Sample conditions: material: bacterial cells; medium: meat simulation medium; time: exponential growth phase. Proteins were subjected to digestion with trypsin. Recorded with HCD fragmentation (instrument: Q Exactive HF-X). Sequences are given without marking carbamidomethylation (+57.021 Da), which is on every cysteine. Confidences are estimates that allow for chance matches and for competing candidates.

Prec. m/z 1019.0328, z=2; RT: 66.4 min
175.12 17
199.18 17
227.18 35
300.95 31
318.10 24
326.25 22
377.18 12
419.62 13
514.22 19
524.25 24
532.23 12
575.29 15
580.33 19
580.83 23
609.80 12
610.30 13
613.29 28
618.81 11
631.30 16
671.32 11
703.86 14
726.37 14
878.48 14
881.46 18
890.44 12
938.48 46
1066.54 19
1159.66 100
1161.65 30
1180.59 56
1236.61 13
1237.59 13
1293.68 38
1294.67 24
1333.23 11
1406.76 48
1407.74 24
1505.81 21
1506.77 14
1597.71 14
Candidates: {"SDDLTVLLNQGPLFFSDR": "near certain, 99%"}
Formula: C91H141N23O30; Calculated mass: 2036.0215 Da; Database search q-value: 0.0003; Residues the ladder does not order: S1-D3, L4-T5, P12-L13, S16-D17
Ions assigned:
175.12: y1
377.18: y3
524.25: y4
671.32: y5
881.46: y7
938.48: y8
1066.54: y9
1180.59: y10
1293.68: y11
1406.76: y12
1505.81: y13
318.10: b3
532.23: b5
631.30: b6
514.22: b5-H2O
613.29: b6-H2O
726.37: b7-H2O
1236.61: b12-NH3
199.18: LL-CO internal
227.18: LL internal
326.25: VLL internal